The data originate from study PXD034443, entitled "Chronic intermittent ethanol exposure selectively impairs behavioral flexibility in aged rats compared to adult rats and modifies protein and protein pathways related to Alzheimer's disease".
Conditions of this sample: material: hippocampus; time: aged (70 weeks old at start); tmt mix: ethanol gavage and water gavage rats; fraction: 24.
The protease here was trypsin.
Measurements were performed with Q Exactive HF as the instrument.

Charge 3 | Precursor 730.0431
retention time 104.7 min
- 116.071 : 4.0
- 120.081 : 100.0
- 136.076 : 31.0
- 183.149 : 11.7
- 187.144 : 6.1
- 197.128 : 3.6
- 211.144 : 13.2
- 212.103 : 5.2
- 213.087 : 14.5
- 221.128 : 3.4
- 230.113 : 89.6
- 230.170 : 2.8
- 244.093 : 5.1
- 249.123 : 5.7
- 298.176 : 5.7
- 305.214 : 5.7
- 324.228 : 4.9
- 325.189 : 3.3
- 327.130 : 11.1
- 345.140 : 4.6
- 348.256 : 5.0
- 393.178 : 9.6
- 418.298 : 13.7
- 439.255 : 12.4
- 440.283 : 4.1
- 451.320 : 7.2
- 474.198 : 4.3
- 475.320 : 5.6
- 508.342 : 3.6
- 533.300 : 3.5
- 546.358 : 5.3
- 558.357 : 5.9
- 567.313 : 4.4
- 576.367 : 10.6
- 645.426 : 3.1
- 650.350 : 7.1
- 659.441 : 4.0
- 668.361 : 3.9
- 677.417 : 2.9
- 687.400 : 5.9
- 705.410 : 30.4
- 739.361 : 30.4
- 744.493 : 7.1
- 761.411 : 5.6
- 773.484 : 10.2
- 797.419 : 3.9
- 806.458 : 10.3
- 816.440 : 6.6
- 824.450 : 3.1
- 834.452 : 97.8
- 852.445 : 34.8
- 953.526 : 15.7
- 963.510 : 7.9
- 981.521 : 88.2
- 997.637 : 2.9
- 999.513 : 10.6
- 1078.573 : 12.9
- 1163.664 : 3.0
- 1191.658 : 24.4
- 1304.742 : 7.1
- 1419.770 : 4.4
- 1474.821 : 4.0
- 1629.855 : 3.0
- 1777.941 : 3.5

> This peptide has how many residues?
Residues: 16.

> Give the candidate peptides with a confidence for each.
[TMTpro]-LGTEEFPLIDQTFYPN [0.99]

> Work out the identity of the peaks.
| m/z | ion |
|---|---|
| 120.08 | Imm-F |
| 136.08 | Imm-Y |
| 183.15 | int. PL-CO |
| 211.14 | int. PL |
| 212.10 | y2-H2O |
| 213.09 | y2-NH3 |
| 221.13 | int. TF-CO |
| 230.11 | y2 |
| 244.09 | int. DQ |
| 249.12 | int. TF |
| 305.21 | cleaved tag |
| 324.23 | int. PLI |
| 327.13 | int. DQT-H2O |
| 345.14 | int. DQT |
| 393.18 | y3 |
| 418.30 | b1 |
| 439.26 | int. PLID |
| 475.32 | b2 |
| 558.36 | b3-H2O |
| 567.31 | int. PLIDQ |
| 576.37 | b3 |
| 668.36 | int. PLIDQT |
| 677.42 | a4 |
| 687.40 | b4-H2O |
| 705.41 | b4 |
| 806.46 | a5 |
| 816.44 | b5-H2O |
| 834.45 | b5 |
| 953.53 | a6 |
| 963.51 | b6-H2O |
| 981.52 | b6 |
| 1078.57 | b7 |
| 1163.66 | a8 |
| 1191.66 | b8 |
| 1304.74 | b9 |
| 1419.77 | b10 |
| 1777.94 | b13-H2O |

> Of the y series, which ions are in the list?
y2 and y3.

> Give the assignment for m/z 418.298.
Assignment for m/z 418.298: b1, i.e. the first residue (L), charge 1+.

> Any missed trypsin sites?
No, none.